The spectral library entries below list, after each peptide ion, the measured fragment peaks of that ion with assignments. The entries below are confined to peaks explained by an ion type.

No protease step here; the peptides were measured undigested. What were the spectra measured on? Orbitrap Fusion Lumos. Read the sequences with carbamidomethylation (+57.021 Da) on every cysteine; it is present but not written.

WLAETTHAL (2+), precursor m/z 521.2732
(110.071,0.124) [immonium H]
(132.102,0.030) [y1]
(159.091,0.346) [immonium W]
(209.103,0.037) [internal-HA]
(239.113,0.027) [internal-TH]
(272.175,0.694) [a2]
(300.170,0.191) [b2]
(340.163,0.029) [internal-TTH]
(340.197,0.188) [y3]
(371.206,0.022) [b3]
(441.243,0.080) [y4]
(512.757,0.038) [precursor-NH3++]
(542.291,0.123) [y5]
(583.283,0.057) [b5-H2O]
(653.324,0.124) [y6-H2O]
(671.334,0.158) [y6]
(724.362,0.133) [y7-H2O]
(742.371,1.000) [y7]
(855.454,0.435) [y8]
P(correct): 99%

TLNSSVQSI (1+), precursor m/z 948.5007
(202.081,0.072) [internal-NS]
(215.138,0.081) [b2]
(216.097,0.069) [internal-QS]
(228.133,0.139) [internal-LN]
(315.165,0.111) [internal-LNS]
(329.180,0.302) [b3]
(347.191,0.259) [y3]
(388.182,0.069) [internal-NSSV]
(398.201,0.095) [b4-H2O]
(402.196,0.127) [internal-LNSS]
(416.212,0.240) [b4]
(446.259,0.117) [y4]
(485.233,0.484) [b5-H2O]
(503.243,0.256) [b5]
(574.321,0.096) [a6]
(584.302,1.000) [b6-H2O]
(585.285,0.080) [b6-NH3]
(602.312,0.351) [b6]
(620.324,0.130) [y6]
(712.359,0.240) [b7-H2O]
(713.344,0.209) [b7-NH3]
(730.370,0.529) [b7]
(734.368,0.132) [y7]
(799.392,0.210) [b8-H2O]
(800.376,0.141) [b8-NH3]
(817.403,0.402) [b8]
(930.484,0.231) [precursor-H2O]
(931.468,0.187) [precursor-NH3]
P(correct): 99%

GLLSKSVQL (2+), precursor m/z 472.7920
(101.070,0.061) [immonium Q]
(132.102,0.183) [y1]
(143.118,1.000) [a2]
(171.113,0.323) [b2]
(242.149,0.103) [y2-H2O]
(243.133,0.090) [y2-NH3]
(260.159,0.053) [y2]
(284.196,0.184) [b3]
(329.217,0.057) [internal-LSK]
(341.217,0.106) [y3-H2O]
(353.217,0.046) [b4-H2O]
(398.239,0.046) [b8-H2O++]
(574.354,0.059) [y5]
(643.376,0.134) [y6-H2O]
(661.386,0.382) [y6]
(667.409,0.088) [b7-H2O]
(685.424,0.051) [b7]
(757.445,0.146) [y7-NH3]
(774.470,0.456) [y7]
(813.478,0.057) [b8]
P(correct): 99%

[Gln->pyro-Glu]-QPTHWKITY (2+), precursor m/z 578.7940
(110.071,0.074) [immonium H]
(136.075,0.363) [immonium Y]
(159.091,0.095) [immonium W]
(182.081,0.564) [y1]
(187.143,0.082) [internal-IT-CO]
(209.092,0.094) [b2]
(215.138,0.099) [internal-IT]
(283.128,0.742) [y2]
(293.112,0.145) [b3-NH3]
(419.201,0.254) [a4]
(424.225,0.092) [y6++]
(447.196,0.389) [b4]
(479.250,0.176) [b8-H2O++]
(524.307,0.107) [y4]
(605.280,0.357) [a5]
(633.276,0.545) [b5]
(710.388,0.107) [y5]
(761.370,0.784) [b6]
(856.445,0.962) [b7-H2O]
(874.457,1.000) [b7]
P(correct): 99%